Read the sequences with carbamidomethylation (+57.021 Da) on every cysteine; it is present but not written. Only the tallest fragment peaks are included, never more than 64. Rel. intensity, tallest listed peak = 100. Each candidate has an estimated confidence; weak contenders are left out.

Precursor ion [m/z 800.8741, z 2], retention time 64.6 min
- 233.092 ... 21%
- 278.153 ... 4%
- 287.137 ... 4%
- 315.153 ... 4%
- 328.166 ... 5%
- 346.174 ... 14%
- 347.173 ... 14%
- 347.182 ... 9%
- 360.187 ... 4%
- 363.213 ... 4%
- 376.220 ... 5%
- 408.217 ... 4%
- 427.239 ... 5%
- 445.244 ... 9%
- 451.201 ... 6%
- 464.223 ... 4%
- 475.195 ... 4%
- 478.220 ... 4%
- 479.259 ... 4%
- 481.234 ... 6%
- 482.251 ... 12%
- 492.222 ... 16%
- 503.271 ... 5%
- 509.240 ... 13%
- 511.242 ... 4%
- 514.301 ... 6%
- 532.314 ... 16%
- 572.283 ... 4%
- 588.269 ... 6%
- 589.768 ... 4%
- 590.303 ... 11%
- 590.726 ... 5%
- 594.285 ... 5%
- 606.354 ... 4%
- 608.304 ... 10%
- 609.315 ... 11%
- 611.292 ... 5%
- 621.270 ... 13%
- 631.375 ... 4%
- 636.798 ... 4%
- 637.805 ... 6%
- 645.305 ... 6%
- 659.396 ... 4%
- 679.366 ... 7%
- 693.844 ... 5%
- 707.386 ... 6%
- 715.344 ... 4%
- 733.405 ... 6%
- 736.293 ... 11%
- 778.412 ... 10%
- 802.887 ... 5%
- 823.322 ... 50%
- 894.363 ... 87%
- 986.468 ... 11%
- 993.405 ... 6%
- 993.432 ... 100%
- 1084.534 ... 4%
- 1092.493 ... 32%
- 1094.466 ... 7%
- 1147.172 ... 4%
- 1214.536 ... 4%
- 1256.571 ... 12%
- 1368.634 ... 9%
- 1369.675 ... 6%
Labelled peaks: y_4 = 492.222, y_5 = 621.270, y_6 = 736.293, y_7 = 823.322, y_8 = 894.363, y_9 = 993.432, y_10 = 1092.493, y_12 = 1368.634, b_2 = 233.092, b_3 = 346.174, b_4 = 509.240, b_5 = 608.304, b_6 = 707.386, b_7 = 778.412, y_4-NH3 = 475.195, b_3-H2O = 328.166, b_5-H2O = 590.303, int. LYV = 376.220
Proposed sequence: TMLYVVASDEMEGR, probability 0.99
Mods: none | Precursor mass error: +4.0 ppm | Bonds covered: 9 of 13 | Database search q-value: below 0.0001 | Protein's organism: Flavobacterium johnsoniae | Measured neutral mass: 1599.734 Da | Residues the ladder does not order: T1-M2, M11-R14

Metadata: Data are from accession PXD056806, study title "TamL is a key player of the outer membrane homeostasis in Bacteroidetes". Biological source: Flavobacterium johnsoniae. Sample details: medium: CYE medium. The peptides result from digestion with trypsin. Data were collected on timsTOF Pro.